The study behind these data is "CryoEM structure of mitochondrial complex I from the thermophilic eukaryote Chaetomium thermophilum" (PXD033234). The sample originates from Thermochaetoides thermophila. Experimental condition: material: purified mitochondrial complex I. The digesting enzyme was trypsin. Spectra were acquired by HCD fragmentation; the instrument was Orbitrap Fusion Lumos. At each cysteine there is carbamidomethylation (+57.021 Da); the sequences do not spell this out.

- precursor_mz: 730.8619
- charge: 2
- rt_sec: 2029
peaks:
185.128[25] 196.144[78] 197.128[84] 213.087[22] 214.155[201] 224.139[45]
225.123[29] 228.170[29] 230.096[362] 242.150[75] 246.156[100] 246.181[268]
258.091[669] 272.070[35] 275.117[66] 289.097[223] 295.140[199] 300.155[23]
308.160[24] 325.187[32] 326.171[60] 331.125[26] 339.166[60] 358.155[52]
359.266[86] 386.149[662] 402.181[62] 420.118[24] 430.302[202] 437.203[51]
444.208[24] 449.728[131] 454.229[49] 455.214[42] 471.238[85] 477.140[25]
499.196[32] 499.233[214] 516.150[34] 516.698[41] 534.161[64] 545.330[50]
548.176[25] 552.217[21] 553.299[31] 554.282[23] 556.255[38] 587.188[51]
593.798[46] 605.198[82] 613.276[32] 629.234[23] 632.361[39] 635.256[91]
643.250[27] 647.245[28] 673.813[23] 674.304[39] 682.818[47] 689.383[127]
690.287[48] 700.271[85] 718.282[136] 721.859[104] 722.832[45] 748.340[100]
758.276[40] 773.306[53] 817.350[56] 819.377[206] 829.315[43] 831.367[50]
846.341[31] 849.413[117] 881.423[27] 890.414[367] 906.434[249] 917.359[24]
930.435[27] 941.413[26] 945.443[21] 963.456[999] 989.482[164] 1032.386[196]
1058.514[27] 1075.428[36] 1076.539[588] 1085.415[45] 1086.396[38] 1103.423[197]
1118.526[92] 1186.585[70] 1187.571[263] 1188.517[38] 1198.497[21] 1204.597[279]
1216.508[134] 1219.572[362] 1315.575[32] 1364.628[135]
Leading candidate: QITEVAALCNDAR [high, 99%]
Modifications: only the fixed ones | Molecular formula: C59H101N19O22S | Monoisotopic mass: 1459.7089 Da | Mass error: +0.2 ppm | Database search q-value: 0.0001 | From protein: Calcium-transporting ATPase (CTHT_0054200, G0SBN4) | Taxon: Chaetomium thermophilum
Fragment matches: 246.156 y2+ +AR, 635.256 y5+ +CND, 748.340 y6+ +L, 819.377 y7+ +A, 890.414 y8+ +A, 989.482 y9+ +V, 1118.526 y10+ +E, 1219.572 y11+ +T, 242.150 b2+ +QI, 224.139 b2-H2O+, 225.123 b2-NH3+, 325.187 b3-H2O+, 326.171 b3-NH3+, 454.229 b4-H2O+, 455.214 b4-NH3+, 553.299 b5-H2O+, 554.282 b5-NH3+, 214.155 a2+, 721.859 prec-H2O++, 300.155 internal EVA